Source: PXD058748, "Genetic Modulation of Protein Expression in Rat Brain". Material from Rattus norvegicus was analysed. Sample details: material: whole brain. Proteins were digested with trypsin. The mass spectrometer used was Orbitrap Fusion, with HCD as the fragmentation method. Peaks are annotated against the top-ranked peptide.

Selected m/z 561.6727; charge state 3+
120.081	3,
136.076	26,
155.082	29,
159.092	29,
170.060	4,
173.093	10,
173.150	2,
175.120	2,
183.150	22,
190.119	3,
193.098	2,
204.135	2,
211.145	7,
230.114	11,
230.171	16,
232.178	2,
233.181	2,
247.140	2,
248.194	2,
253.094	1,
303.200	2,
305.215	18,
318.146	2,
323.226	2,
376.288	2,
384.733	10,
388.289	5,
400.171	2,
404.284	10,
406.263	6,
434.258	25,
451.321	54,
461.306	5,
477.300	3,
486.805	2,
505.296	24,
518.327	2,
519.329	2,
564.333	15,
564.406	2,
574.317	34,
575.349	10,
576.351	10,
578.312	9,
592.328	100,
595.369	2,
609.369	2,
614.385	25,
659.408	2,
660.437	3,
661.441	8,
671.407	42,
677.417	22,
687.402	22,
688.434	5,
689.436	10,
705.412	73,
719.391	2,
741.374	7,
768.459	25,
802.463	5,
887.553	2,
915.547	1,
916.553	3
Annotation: y1 = 451.321, y2 = 614.385, y3 = 671.407, y4 = 768.459, y4++ = 384.733, b1 = 434.258, b2 = 505.296, b3 = 592.328, b4 = 705.412, b5 = 802.463, b6 = 915.547, b3-H2O = 574.317, b4-H2O = 687.402, a1 = 406.263, a2 = 477.300, a3 = 564.333, a4 = 677.417, a6 = 887.553, int. PG = 155.082, int. LP-CO = 183.150, int. LP = 211.145, int. PGY = 318.146, Y immonium = 136.076, cleaved tag = 305.215
ID: [TMTpro]-EASLPLPGYK[TMTpro]
Probability: 0.99
Monoisotopic mass: 1681.9900 Da; Intensity explained: 75%; Cleavages seen: 9 of 9; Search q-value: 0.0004; Protein: Plastin 1 (Pls1, A0A0G2QC04); Residues: 42-51; Observed mass: 1681.996 Da; Residues whose order the peaks leave open: none